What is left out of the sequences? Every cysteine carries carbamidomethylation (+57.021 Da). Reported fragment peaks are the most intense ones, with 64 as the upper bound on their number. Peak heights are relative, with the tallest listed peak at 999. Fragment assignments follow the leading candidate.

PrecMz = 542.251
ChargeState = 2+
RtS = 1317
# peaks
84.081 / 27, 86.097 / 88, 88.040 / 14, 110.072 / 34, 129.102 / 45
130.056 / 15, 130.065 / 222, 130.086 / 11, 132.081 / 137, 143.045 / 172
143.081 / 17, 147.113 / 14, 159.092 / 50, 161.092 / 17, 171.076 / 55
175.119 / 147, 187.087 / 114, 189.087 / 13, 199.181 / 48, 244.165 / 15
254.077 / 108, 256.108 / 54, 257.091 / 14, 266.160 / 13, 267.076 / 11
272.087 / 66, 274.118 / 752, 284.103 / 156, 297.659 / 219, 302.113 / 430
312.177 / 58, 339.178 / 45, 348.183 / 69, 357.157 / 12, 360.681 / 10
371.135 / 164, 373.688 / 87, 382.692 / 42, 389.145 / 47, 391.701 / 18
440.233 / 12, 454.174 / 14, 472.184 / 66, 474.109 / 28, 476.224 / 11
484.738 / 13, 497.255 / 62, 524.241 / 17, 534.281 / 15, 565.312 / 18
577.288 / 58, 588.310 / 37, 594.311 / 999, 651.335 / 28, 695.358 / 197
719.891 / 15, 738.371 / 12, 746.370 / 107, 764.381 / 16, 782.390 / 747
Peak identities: a1 88.040, imm(H) 110.072, imm(W) 159.092, int. ST-CO 161.092, int. ST-H2O 171.076, y1 175.119, int. ST 189.087, a2 274.118, b2-H2O 284.103, y5^2 297.659, b2 302.113, y2 312.177, y6-H2O^2 339.178, y6^2 348.183, b3-H2O 371.135, y7-H2O^2 382.692, b3 389.145, y7^2 391.701, y3 440.233, b4-H2O 472.184, y8-NH3^2 476.224, y8^2 484.738, y4 497.255, y5-NH3 577.288, y5 594.311, y6 695.358, y7-H2O 764.381, y7 782.390
Best match: DWSTPGQHR (99%)
Modifications: none
Theoretical neutral mass: 1082.4894 Da
Bond coverage: 8 of 8
Precursor neutral mass: 1082.487 Da
Residues whose order the peaks leave open: none

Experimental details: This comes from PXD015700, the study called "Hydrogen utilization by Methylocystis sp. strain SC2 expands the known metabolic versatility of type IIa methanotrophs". The sample comes from Methylocystis hydrogenophila. Digestion was done with trypsin. Analysis was carried out on Q Exactive.